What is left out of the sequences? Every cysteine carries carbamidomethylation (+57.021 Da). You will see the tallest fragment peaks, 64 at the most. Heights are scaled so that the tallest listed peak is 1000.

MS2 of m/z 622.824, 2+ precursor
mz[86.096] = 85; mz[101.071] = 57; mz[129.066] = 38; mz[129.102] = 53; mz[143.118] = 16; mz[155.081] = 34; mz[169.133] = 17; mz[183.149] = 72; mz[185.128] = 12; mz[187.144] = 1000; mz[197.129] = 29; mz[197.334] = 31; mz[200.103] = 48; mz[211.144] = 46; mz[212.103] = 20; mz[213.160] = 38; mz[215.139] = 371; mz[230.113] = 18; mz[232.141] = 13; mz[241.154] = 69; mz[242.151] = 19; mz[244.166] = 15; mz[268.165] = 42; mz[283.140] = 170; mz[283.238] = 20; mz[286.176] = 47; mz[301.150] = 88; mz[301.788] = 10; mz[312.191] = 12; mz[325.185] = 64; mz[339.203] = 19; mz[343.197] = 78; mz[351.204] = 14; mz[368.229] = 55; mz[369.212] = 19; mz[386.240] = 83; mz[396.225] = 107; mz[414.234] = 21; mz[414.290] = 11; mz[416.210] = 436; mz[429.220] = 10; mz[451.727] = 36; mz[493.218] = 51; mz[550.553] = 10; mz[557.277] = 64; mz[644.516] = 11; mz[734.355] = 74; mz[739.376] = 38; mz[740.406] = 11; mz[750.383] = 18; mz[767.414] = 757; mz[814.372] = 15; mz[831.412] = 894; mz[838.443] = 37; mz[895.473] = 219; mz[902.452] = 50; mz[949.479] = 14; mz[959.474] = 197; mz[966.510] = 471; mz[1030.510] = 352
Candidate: TIAGAPIQNM(+15.99)GR [0.99]
PTMs: oxidation on M10
Theoretical neutral mass: 1243.6343 Da
Intensity explained: 87%
Bond coverage: 7 of 11
Organism: Sordaria macrospora
Observed mass: 1243.633 Da
Assignments: 232.141 (y2), 493.218 (y4), 734.355 (y6), 831.412 (y7), 416.210 (y7++), 902.452 (y8), 451.727 (y8++), 959.474 (y9), 1030.510 (y10), 215.139 (b2), 286.176 (b3), 343.197 (b4), 414.234 (b5), 429.220 (y4-CH4SO), 557.277 (y5-CH4SO), 767.414 (y7-CH4SO), 895.473 (y9-CH4SO), 966.510 (y10-CH4SO), 197.129 (b2-H2O), 268.165 (b3-H2O), 325.185 (b4-H2O), 396.225 (b5-H2O), 187.144 (a2), 386.240 (a5), 129.066 (internal-AG), 183.149 (internal-PI-CO), 185.128 (internal-IA), 200.103 (internal-AGA), 211.144 (internal-PI), 242.151 (internal-IQ), 339.203 (internal-PIQ), 86.096 (Imm-L/I), 101.071 (Imm-Q)

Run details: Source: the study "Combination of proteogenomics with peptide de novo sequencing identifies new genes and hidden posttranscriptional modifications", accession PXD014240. The sample analysed here came from Sordaria macrospora. Experimental condition: strain: R19027 (wild type); genotype: wild type; genome: PRJNA391581; material: mycelium; time: 7 days; medium: BMM liquid medium; method: trypsin digestion, pH 8. Protease: trypsin.